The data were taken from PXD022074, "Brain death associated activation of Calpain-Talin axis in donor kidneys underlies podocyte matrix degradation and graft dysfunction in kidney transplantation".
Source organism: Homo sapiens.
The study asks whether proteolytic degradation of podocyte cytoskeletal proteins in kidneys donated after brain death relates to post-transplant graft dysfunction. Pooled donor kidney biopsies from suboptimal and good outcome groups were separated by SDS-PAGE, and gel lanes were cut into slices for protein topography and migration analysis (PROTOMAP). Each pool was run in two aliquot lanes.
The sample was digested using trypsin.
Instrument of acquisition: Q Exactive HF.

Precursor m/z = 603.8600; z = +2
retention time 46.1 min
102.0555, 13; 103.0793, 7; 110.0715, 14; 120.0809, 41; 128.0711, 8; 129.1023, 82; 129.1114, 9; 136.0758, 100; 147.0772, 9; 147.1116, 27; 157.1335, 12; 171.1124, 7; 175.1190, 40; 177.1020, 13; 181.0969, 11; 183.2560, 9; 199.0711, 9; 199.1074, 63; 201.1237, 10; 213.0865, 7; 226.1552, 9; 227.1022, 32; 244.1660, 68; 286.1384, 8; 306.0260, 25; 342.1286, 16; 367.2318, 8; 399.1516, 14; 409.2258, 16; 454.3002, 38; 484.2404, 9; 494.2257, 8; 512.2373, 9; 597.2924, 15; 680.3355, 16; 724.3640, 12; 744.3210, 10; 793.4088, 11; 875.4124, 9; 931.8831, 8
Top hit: (+26)-EADGILKPLPK
Estimated confidence: 0.85
Other contenders: nothing close
Theoretical neutral mass: 1205.7020 Da; Precursor mass error: +2.9 ppm; Backbone bonds with an ion: 7 of 10; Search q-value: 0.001; Protein: Alanine--tRNA ligase, cytoplasmic (AARS1, P49588); Species: Homo sapiens
Interpreted peaks:
ion	m/z
immonium E	102.0555
a1	128.0711
y1-H2O	129.1023
y1	147.1116
a2	199.1074
y2-H2O	226.1552
b2	227.1022
y2	244.1660
internal DGI	286.1384
b3	342.1286
b4	399.1516
y4	454.3002
a5	484.2404
b5-H2O	494.2257
b5	512.2373